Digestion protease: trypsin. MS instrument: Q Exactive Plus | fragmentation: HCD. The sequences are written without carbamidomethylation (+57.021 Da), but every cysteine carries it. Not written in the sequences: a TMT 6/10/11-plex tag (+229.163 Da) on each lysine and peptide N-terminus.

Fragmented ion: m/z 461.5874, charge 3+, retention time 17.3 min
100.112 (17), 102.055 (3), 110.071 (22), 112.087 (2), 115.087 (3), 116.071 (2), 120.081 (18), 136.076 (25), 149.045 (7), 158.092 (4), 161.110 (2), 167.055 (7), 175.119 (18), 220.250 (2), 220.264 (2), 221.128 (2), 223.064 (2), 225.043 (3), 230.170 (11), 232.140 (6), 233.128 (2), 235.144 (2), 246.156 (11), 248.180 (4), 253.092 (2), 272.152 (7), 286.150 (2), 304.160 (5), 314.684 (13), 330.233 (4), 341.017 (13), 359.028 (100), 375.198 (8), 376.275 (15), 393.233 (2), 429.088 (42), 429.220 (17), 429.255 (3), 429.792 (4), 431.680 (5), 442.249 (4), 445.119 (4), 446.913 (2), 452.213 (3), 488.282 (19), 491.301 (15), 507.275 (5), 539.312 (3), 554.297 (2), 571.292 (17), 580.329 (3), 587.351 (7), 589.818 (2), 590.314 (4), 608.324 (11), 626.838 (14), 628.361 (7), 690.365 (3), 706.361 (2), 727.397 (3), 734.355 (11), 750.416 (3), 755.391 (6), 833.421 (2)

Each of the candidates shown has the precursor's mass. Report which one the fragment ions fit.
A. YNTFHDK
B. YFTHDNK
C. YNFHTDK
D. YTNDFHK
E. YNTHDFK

Choice A (YNTFHDK). Matches among the b and y ions: 9 for A, 2 for B, 5 for C, 3 for D and 4 for E.

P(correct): 99%
Annotated peaks: immonium Y at 136.076, immonium H at 110.071, immonium F at 120.081, y2 at 491.301, y1 at 376.275, y3^2+ at 314.684, b3 at 608.324, y2^2+ at 246.156, whole tag at 230.170, y3 at 628.361, b4 at 755.391, b2 at 507.275, b3-H2O at 590.314, a3 at 580.329, a4 at 727.397, b1 at 393.233